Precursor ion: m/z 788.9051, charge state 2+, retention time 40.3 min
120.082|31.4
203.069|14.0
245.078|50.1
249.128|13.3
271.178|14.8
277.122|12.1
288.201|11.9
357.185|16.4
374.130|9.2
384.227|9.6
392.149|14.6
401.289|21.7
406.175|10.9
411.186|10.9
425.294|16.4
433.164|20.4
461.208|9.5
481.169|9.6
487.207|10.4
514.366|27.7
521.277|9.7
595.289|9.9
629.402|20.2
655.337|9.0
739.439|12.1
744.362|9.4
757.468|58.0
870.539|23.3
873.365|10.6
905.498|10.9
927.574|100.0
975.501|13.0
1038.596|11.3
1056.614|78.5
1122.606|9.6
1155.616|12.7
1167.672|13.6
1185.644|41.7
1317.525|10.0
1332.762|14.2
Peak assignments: y2 +LR (288.201), y3 +I (401.289), y4 +I (514.366), y5 +D (629.402), y6 +Q (757.468), y7 +I (870.539), y8 +G (927.574), y9 +E (1056.614), y10 +E (1185.644), y11 +F (1332.762), b2 +DE (245.078), b3 +F (392.149), y2-NH3 (271.178), y6-H2O (739.439), y9-H2O (1038.596), y10-H2O (1167.672), b3-H2O (374.130), internal-EF-CO (249.128), internal-EF (277.122), internal-IQD (357.185), immonium F (120.082)
Putative peptide: DEFEEGIQDIILR (0.99)
Chemical formula: C69H109N17O25
Monoisotopic mass: 1575.7781 Da
Matched intensity: 73%
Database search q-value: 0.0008
Species: Homo sapiens
Neutral mass: 1575.796 Da

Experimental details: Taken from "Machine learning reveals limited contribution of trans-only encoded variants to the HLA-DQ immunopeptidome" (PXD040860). Material from Homo sapiens was analysed. Measurement was carried out with no protease digestion. The mass spectrometer was TripleTOF 5600.